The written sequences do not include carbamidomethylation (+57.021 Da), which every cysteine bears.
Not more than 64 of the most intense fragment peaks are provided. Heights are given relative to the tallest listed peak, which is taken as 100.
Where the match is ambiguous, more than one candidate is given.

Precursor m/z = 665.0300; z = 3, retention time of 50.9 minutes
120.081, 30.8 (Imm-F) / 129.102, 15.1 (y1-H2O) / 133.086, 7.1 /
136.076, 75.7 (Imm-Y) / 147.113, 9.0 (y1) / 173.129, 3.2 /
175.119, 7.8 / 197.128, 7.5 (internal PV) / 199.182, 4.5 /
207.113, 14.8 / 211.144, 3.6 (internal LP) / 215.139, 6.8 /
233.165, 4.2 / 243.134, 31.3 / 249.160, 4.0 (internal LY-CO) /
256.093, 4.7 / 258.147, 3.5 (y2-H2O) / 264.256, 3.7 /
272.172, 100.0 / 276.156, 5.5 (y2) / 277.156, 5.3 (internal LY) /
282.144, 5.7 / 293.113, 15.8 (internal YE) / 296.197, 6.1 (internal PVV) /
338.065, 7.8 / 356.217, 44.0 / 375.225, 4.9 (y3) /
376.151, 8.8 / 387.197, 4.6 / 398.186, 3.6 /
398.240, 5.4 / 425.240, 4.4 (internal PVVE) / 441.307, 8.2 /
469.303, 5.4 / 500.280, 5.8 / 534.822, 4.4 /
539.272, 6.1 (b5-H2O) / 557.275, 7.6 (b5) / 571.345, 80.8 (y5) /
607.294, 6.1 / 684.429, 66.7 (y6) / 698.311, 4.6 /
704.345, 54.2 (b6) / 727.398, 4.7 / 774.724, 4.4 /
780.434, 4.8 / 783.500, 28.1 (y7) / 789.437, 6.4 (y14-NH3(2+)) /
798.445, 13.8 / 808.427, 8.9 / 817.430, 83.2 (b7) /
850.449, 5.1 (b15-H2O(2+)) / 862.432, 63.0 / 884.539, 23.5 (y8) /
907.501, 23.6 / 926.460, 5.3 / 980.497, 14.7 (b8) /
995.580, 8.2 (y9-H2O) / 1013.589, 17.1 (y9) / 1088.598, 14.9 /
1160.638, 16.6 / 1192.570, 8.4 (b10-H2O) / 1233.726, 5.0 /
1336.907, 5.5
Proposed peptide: RQNASFLYETVLPVVEK
Estimated confidence: very high, 99%
Modified residues: none; Formula: C91H145N23O27; Monoisotopic mass: 1992.0680 Da; Precursor error: +0.1 ppm; Intensity explained: 56%; Bond coverage: 11 of 16; Neutral mass: 1992.068 Da; Order not fixed by the main ion series: R1-S5, P13-V14

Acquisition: organism=Homo sapiens. How were the ions fragmented? By HCD.